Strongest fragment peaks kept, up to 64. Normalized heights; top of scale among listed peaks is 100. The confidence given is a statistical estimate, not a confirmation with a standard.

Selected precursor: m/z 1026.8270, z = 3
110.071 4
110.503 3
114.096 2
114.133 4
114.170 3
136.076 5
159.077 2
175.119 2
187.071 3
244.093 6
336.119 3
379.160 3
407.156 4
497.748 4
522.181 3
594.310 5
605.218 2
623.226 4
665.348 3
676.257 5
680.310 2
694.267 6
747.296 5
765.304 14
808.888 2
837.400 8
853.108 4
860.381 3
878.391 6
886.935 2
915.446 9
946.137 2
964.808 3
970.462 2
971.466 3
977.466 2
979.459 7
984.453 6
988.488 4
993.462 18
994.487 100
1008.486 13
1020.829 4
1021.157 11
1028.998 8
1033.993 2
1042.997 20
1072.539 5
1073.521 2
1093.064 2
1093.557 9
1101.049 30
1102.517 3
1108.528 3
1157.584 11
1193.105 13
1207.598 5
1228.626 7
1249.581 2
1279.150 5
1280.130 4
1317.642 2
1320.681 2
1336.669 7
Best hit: DAGYDTAAIGKWGVGGGGQSHVPMTAGPHQR
Probability correct: 99%
Theoretical neutral mass: 3077.4526 Da
Mass error: +2.1 ppm
Bonds covered: 21 of 30
From protein: Sulfatase (Amuc_0451, B2UNH7)
Position in protein: 137-167
Neutral mass: 3077.459 Da
Order not fixed by the main ion series: G16-Q19, S20-H21, P23-T25, G27-Q30
Fragment annotation: immonium H 110.071; immonium Y 136.076; a2 159.077; y1 175.119; b2 187.071; b3 244.093; internal GYD 336.119; a4 379.160; b4 407.156; y9^2 497.748; b5 522.181; y5 594.310; b6-H2O 605.218; b6 623.226; y6 665.348; b7-H2O 676.257; b7 694.267; b8-H2O 747.296; b8 765.304; y16^2 808.888; y17^2 837.400; b9-H2O 860.381; b9 878.391; y18^2 886.935; y19^2 915.446; y29^3 964.808; y9-NH3 977.466; b21-H2O^2 984.453; y30^3 988.488; b21^2 993.462; y9 994.487; y20^2 1008.486; prec-H2O^3 1020.829; prec-NH3^3 1021.157; b22-H2O^2 1033.993; b22^2 1042.997; y21^2 1072.539; y10 1093.557; y22^2 1101.049; y23^2 1157.584; y24^2 1193.105; y25^2 1228.626; b12 1249.581; y26^2 1279.150; y12 1317.642; y27^2 1336.669

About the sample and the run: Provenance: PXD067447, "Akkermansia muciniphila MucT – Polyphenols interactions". The origin of the sample is Akkermansia muciniphila ATCC BAA-835. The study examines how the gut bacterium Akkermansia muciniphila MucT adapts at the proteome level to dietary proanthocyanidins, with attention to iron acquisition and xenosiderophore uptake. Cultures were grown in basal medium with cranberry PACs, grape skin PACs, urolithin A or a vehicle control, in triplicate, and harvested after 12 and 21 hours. Sample details: strain: MucT (ATCC BAA-835); material: cells; medium: basal medium; treatment: vehicle control; time: 21 h. The proteins underwent trypsin digestion. Acquired on Orbitrap Exploris 480 with HCD.